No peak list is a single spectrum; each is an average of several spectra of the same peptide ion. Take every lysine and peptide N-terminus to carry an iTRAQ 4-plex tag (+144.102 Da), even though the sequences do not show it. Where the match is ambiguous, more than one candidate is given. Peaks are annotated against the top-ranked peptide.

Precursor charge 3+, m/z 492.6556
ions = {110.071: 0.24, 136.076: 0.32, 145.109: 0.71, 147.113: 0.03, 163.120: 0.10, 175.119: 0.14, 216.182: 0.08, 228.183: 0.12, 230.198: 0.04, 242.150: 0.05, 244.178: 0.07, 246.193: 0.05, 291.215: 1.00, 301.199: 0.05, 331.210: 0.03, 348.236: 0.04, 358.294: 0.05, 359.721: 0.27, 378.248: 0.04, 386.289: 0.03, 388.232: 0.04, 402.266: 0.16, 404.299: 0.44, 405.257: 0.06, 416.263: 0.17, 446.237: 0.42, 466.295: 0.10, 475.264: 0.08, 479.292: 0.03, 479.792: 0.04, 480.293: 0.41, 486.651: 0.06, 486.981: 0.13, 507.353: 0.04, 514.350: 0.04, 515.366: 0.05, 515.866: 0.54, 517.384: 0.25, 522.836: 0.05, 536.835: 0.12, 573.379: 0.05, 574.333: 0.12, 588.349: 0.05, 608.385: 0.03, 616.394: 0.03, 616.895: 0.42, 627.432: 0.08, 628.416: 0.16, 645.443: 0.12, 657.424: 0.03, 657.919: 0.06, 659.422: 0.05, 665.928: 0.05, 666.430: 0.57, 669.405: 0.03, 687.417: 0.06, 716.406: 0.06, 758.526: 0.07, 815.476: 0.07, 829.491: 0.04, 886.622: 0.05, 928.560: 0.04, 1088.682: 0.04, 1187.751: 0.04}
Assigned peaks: 291.22: y1, 145.11: whole tag, 515.87: y6++, 404.30: y2, 446.24: b3, 616.90: y8++, 480.29: b6++, 359.72: b4++, 517.38: y3, 416.26: b5++, 628.42: y4-NH3, 486.98: p-NH3+++, 645.44: y4, 536.84: b7++, 475.26: internal SDK, 216.18: a1, 627.43: y4-H2O, 758.53: y5, 244.18: b1, 486.65: p-H2O+++, 242.15: internal IQ, 588.35: internal SDKI, 573.38: y7++, 507.35: y6-NH3++, 388.23: internal DK, 514.35: internal KIQ, 331.21: b2, 386.29: y2-H2O, 608.39: y8-NH3++
Peptide: VSDKIQLIK - 99%
Explained intensity: 66%

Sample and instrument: This one is from Plasmodium falciparum. The technique used to fragment the peptides was HCD.